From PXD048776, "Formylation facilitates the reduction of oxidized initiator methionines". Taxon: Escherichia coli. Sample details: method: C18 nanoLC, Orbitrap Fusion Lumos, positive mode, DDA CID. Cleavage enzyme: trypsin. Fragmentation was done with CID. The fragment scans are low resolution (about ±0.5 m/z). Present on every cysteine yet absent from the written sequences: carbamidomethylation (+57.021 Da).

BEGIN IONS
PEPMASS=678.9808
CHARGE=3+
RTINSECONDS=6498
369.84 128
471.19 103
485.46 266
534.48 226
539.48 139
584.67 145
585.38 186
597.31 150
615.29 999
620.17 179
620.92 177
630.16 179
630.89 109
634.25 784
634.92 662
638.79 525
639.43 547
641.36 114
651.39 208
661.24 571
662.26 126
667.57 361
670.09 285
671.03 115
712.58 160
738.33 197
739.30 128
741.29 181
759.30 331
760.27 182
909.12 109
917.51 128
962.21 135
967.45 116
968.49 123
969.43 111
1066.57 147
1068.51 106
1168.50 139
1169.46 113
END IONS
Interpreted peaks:
641.36: y5
738.33: y6
369.84: y6^2
1066.57: y9
638.79: y11^2
712.58: y12^2
759.30: b6
485.46: b8^2
1068.51: b9
741.29: b6-18
967.45: y8 or y16^2
760.27: b6 M+1
Top hit: TTDFFM[Oxidation]PIVDNPFDFGR
Match confidence: 0.90
Other contenders: none
Modified residues: oxidation on M6
Chemical formula: C94H131N21O28S
Calculated monoisotopic mass: 2033.9193 Da
Share of listed intensity explained: 25%
Backbone bonds with an ion: 6 of 16
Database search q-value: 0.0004
Cleavage: one end was not made by the enzyme
Order not shown by the fragments: T1-F5, P7-I8, D10-N11, F13-R17